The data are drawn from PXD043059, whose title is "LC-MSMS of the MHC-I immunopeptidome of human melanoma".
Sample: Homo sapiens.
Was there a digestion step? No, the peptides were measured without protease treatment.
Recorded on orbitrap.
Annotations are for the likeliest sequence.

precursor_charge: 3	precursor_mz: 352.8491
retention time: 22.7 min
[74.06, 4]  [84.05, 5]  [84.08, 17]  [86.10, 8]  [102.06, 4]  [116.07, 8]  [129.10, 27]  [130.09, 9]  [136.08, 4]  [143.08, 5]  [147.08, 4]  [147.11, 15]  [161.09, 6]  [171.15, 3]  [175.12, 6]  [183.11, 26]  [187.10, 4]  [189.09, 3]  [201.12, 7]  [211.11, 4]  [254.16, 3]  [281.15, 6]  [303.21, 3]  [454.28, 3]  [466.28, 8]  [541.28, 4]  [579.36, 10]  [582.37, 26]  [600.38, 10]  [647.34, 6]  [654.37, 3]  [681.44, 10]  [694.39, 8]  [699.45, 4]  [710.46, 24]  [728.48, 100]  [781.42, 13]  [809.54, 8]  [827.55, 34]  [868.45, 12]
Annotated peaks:
74.06  imm T
84.08  imm K-17
86.10  imm L/I
136.08  imm Y
161.09  a2
175.12  y1
189.09  b2
303.21  y2
466.28  y3
579.36  y4
694.39  y5
781.42  y6
868.45  y7
Top hit: STSSDLYKR
Probability: 99%
Formula: C44H73N13O17
Mass error: +0.7 ppm
Order taken from the database: S1-T2